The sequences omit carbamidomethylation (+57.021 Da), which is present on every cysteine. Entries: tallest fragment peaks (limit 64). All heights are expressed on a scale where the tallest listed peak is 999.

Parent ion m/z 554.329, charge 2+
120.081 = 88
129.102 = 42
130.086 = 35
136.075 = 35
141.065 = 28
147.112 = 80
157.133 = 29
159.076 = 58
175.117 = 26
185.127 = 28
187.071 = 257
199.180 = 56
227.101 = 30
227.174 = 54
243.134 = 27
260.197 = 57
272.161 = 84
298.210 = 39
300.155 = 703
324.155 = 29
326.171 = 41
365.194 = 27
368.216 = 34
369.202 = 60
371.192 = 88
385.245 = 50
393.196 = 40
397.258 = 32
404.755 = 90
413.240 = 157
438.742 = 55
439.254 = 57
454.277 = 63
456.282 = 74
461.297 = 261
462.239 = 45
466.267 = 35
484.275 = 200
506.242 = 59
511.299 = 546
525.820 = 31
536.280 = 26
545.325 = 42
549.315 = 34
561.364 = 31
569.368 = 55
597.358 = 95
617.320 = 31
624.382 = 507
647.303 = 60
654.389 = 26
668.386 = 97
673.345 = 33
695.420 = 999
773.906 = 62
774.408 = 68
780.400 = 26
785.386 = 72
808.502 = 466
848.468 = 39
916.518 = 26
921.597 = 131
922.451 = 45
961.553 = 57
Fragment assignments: [(129.102, "y1-18"), (130.086, "y1-17"), (147.112, "y1"), (157.133, "int(LA-28)"), (159.076, "a2"), (185.127, "int(LA)"), (187.071, "b2"), (199.180, "int(LL-28)"), (227.174, "int(LL)"), (243.134, "int(EL)"), (260.197, "y2"), (272.161, "a3"), (298.210, "int(LLA)"), (300.155, "b3"), (365.194, "int(LGGH)"), (385.245, "a4"), (397.258, "y3"), (404.755, "y8^2"), (413.240, "b4"), (454.277, "y4"), (456.282, "a5"), (461.297, "y9^2"), (466.267, "b5-18"), (484.275, "b5"), (511.299, "y5"), (525.820, "y10^2"), (545.325, "parent-18^2"), (569.368, "a6"), (597.358, "b6"), (624.382, "y6"), (654.389, "b7"), (695.420, "y7"), (808.502, "y8"), (848.468, "b9"), (921.597, "y9"), (961.553, "b10")]
First choice: GELLALGGHLK
Certainty: very strong
Next best: n/a
Modified residues: none

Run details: Recorded for this sample: run type: standard. Fragmentation used: HCD. Material: synthetic peptides.